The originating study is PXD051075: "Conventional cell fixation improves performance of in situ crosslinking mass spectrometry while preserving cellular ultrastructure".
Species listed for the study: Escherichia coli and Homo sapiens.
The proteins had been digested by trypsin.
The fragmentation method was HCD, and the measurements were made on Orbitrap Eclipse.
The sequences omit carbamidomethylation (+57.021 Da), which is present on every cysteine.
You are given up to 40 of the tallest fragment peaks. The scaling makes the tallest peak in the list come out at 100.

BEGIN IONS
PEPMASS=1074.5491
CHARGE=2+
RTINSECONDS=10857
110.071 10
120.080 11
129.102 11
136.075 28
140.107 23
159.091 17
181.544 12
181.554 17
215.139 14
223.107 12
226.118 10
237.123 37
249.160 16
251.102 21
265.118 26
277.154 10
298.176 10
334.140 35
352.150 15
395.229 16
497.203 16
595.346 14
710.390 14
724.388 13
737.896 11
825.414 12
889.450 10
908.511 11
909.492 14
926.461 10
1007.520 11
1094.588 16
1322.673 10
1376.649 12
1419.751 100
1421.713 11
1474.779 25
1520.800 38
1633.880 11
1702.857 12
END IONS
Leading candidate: TYSYLTPDLWK(prop)ETVFTK
Match probability: 90%
Modifications: propionylation on K11
Molecular formula: C103H150N20O30
Matched intensity: 69%
Backbone bonds with an ion: 10 of 16
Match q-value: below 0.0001
From protein: Small ribosomal subunit protein uS5 (RPS2, P15880)
Measured neutral mass: 2147.084 Da
Order taken from the database: T1-Y2, P7-L9, T13-V14, F15-K17
Marked peaks:
120.080 → imm. F
129.102 → y1-H2O
136.075 → imm. Y
159.091 → imm. W
215.139 → int. LT
223.107 → int. YS-CO
237.123 → a2
249.160 → int. YL-CO
251.102 → int. YS
265.118 → b2
277.154 → int. YL
334.140 → b3-H2O
352.150 → b3
395.229 → y3
497.203 → b4-H2O
595.346 → y5
724.388 → y6
825.414 → int. PDLWK(prop)E
908.511 → y7
1094.588 → y8
1419.751 → y11
1520.800 → y12
1633.880 → y13